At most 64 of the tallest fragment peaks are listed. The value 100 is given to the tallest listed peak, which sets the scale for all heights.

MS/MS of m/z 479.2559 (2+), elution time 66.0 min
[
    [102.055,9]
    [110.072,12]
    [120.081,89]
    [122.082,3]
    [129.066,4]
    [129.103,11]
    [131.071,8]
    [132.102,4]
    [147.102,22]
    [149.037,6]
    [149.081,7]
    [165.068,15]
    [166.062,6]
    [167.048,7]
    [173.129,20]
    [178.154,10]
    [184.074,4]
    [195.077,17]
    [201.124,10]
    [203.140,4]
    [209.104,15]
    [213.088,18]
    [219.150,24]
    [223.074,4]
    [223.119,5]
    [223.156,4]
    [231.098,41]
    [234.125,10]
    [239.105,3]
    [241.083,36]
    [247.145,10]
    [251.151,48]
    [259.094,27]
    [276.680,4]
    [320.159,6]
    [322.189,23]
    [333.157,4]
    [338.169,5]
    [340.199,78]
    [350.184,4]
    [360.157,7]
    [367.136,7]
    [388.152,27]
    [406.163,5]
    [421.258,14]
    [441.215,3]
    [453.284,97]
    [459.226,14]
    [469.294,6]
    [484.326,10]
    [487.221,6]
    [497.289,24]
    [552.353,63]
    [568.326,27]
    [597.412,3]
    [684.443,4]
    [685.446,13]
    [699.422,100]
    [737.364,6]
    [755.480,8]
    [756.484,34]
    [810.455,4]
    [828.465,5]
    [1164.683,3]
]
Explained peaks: 132.10 is y1, 203.14 is y2, 340.20 is y3, 453.28 is y4, 552.35 is y5, 276.68 is y5²⁺, 699.42 is y6, 828.47 is y7, 259.09 is b2, 406.16 is b3, 322.19 is y3-H2O, 810.46 is y7-H2O, 241.08 is b2-H2O, 388.15 is b3-H2O, 487.22 is b4-H2O, 737.36 is b6-H2O, 102.06 is a1, 231.10 is a2, 209.10 is internal HA, 219.15 is internal FV-CO, 223.16 is internal IH-CO, 247.15 is internal FV, 251.15 is internal IH, 421.26 is internal VIHA, 497.29 is internal FVIH, 110.07 is imm(H), 120.08 is imm(F)
Candidate: EEFVIHAL, probability 99%
Error: +0.5 ppm | Matched intensity: 69% | Protein match: Neurobeachin-like protein 1 (NBEAL1, Q6ZS30) | Species: Homo sapiens | Measured neutral mass: 956.497 Da | Residues whose order the peaks leave open: none

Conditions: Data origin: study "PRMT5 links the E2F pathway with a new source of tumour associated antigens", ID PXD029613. Organism(s): Homo sapiens. Experimental condition: strain: HCT116; material: colon cancer cells. The peptides were analyzed without enzymatic digestion. Note that the instrument was Orbitrap Fusion Lumos.